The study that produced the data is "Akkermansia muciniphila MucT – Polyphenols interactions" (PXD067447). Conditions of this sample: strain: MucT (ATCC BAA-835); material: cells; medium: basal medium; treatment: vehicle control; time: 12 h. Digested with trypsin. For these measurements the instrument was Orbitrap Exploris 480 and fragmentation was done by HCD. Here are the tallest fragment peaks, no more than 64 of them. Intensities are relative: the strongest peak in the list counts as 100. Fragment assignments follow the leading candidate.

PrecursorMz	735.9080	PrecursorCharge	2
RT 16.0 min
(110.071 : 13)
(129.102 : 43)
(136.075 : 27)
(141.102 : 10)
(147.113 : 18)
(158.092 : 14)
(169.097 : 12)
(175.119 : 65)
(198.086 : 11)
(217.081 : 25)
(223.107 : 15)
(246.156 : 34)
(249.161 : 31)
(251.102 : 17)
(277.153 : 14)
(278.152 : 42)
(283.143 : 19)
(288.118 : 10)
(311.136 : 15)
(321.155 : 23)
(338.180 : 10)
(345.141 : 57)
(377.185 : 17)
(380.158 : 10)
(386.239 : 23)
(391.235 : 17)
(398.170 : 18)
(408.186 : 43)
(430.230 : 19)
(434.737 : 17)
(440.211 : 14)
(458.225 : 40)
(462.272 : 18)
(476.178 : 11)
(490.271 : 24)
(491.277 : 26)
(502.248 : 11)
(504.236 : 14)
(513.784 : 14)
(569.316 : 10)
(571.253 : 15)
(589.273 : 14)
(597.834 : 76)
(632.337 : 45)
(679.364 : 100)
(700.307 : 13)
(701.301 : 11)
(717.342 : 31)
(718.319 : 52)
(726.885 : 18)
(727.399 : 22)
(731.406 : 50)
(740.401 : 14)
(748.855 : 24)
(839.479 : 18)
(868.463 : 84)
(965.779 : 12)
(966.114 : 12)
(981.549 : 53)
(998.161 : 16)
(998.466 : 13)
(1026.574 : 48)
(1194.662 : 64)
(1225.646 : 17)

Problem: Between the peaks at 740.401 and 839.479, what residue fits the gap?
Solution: Gap 99.078: valine (V), residue mass 99.068.

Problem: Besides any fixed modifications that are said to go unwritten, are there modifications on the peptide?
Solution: None.

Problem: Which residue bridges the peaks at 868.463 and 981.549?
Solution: The observed gap, 113.086, agrees with the residue mass of leucine or isoleucine (L/I), 113.084.

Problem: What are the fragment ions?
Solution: 110.071 H immonium, 136.075 Y immonium, 158.092 y1-NH3+, 175.119 y1+, 246.156 y2+, 249.161 a2+, 277.153 b2+, 377.185 YGGV internal, 434.737 y7++, 458.225 KEEA internal, 462.272 a5+, 490.271 b5+, 491.277 y8++, 504.236 y4+, 569.316 y10++, 597.834 y11++, 632.337 y5+, 679.364 y12++, 727.399 precursor-NH3++, 731.406 y6+, 740.401 b7+, 839.479 b8+, 868.463 y7+, 981.549 y8+, 1194.662 y11+, 1225.646 b11+

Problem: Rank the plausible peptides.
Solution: IYGGVLHVKEEAR
Confidence in the match: high

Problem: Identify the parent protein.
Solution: Uncharacterized protein (Amuc_2133, B2UPR4), residues 173 to 185.